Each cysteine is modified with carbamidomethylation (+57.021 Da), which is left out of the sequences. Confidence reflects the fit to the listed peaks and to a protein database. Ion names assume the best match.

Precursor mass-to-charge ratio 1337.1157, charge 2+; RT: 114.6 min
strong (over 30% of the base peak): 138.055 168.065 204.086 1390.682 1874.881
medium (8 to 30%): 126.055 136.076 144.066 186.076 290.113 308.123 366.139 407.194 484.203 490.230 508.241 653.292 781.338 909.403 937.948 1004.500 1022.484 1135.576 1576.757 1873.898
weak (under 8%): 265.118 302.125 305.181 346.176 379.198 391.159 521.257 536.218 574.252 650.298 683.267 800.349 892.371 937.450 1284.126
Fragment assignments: y3+ at 305.181, y5+ at 521.257, y6+ at 650.298, y7+ at 781.338, y8+ at 909.403, y9+ at 1022.484, y10+ at 1135.576, y13+ at 1390.682, y15+ at 1576.757, y18+ at 1873.898, y18++ at 937.450, b3+ at 308.123, b4+ at 407.194, b5+ at 508.241, b7+ at 800.349, y8-NH3+ at 892.371, b3-H2O+ at 290.113, b5-H2O+ at 490.230, b6-H2O+ at 653.292, b18-H2O+ at 1874.881, a4+ at 379.198, int. TY at 265.118, int. PAEGE at 484.203, immonium Y at 136.076, y18++ iso1 at 937.948
Best candidate: GSYVTYEPAEGEPSAILQMETDSAK
Confidence: 0.99
Runners-up: -
Elemental formula: C115H177N27O44S | Matched intensity: 49% | Bond coverage: 13 of 24 | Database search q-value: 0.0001 | Protein match: Small cell adhesion glycoprotein (Smagp, Q99KC7) | Location: 64-88 | Protein's organism: Mus musculus

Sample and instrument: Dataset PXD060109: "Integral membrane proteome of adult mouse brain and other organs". Material from Mus musculus was analysed. Protease used: trypsin.